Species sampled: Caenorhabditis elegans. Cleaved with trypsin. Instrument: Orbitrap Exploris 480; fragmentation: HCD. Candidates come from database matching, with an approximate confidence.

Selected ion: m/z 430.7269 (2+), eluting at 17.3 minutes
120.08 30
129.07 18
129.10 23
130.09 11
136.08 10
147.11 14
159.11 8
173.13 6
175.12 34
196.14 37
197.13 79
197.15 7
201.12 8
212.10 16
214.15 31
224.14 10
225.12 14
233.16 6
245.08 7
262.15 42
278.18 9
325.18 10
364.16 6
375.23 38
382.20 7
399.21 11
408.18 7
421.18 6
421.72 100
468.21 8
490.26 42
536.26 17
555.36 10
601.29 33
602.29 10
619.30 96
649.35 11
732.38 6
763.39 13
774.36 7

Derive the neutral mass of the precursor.
Evaluating 2 × (m/z − 1.00728) gives 859.439 Da.

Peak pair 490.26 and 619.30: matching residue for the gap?
The gap amounts to 129.04; the matching residue is glutamate (E) at residue mass 129.04.

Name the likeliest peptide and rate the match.
QIEDLSR
Est. probability: 99%

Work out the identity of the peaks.
173.13 [int(LS-CO)] | 175.12 [y_1] | 201.12 [int(LS)] | 214.15 [a_2] | 224.14 [b_2-H2O] | 225.12 [b_2-NH3] | 245.08 [int(ED)] | 262.15 [y_2] | 375.23 [y_3] | 421.72 [precursor-H2O²⁺] | 468.21 [b_4-H2O] | 490.26 [y_4] | 601.29 [y_5-H2O] | 619.30 [y_5] | 732.38 [y_6]

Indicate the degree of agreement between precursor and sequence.
The theoretical value, m/z 430.7272, yields a relative error of -0.8 ppm.

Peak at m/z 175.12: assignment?
m/z 175.12, ion y_1, the last residue (R), charge 1+.